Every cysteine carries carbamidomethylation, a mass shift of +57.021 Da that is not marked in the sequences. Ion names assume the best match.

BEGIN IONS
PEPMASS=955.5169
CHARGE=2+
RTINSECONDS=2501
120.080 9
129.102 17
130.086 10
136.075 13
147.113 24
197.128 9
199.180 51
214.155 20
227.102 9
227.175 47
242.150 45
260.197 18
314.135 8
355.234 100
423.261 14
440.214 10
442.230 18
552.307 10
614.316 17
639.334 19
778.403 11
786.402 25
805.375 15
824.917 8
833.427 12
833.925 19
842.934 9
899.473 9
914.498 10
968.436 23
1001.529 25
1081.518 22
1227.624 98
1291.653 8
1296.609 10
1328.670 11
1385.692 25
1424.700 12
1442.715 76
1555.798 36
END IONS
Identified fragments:
y1 +K 147.113
y2 +L 260.197
y3 +Y 423.261
y4 +E 552.307
y5 +S 639.334
y6 +F 786.402
y7 +K 914.498
y8 +S 1001.529
y10 +PE 1227.624
y10++ 614.316
y11 +T 1328.670
y12 +G 1385.692
y13 +G 1442.715
y14 +L 1555.798
y14++ 778.403
b2 +IL 227.175
b3 +Q 355.234
y1-H2O 129.102
y1-NH3 130.086
y13-H2O 1424.700
y15-H2O++ 833.427
y15-NH3++ 833.925
a2 199.180
int(LQ-CO) 214.155
int(PE) 227.102
int(LQ) 242.150
int(PES) 314.135
int(PESK) 442.230
immonium F 120.080
immonium Y 136.075
Top candidate: ILQLGGTPESKFSEYLK (prob. 99%)
Elemental formula: C88H140N20O27
Monoisotopic mass: 1909.0197 Da
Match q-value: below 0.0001
Order taken from the database: P8-E9

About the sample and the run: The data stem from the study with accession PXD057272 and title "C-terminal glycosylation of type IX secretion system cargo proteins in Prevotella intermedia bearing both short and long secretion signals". The sample under study is from Prevotella intermedia ATCC 25611 = DSM 20706. Experimental condition: strain: ATCC 25611; medium: brain-heart infusion and tryptic soy broth with hemin, vitamin K and cysteine; time: 24 h growth. Digestion: trypsin. Tandem mass spectra were obtained on Orbitrap Fusion Lumos.